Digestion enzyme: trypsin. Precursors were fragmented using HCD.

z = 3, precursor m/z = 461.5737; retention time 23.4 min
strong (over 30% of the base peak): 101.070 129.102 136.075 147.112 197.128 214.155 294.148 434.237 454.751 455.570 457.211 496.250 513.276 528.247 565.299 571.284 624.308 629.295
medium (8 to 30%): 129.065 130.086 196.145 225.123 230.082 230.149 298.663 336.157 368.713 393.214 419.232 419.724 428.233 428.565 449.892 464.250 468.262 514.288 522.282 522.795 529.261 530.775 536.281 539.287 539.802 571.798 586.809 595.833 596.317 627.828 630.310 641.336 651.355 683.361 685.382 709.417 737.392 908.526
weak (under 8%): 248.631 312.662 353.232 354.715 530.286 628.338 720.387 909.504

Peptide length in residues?
Peptide length = 11 residues.

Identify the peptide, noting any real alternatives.
QIDRQLTAYM[+15.9949]K
Confidence: near certain, 99%

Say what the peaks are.
624.308 (b5-NH3+), 455.570 (prec-H2O+++), 629.295 (y5+), 136.075 (Y immonium), 294.148 (y2+), 496.250 (b4-NH3+), 528.247 (y4+), 513.276 (b4+), 571.284 (y9++), 457.211 (y3+), 129.102 (y1-H2O+), 454.751 (b8-H2O++), 214.155 (a2+), 565.299 (y5-CH4SO+), 101.070 (a1+), 147.112 (y1+), 539.287 (y9-CH4SO++), 464.250 (y4-CH4SO+), 737.392 (b6-NH3+), 536.281 (b9-H2O++), 627.828 (y10++), 230.149 (y2-CH4SO+), 428.233 (b7++), 130.086 (y1-NH3+), 419.232 (b7-H2O++), 225.123 (b2-NH3+), 641.336 (b5+), 419.724 (b7-NH3++), 595.833 (y10-CH4SO++), 393.214 (y3-CH4SO+), 336.157 (internal TAY), 248.631 (b4-NH3++)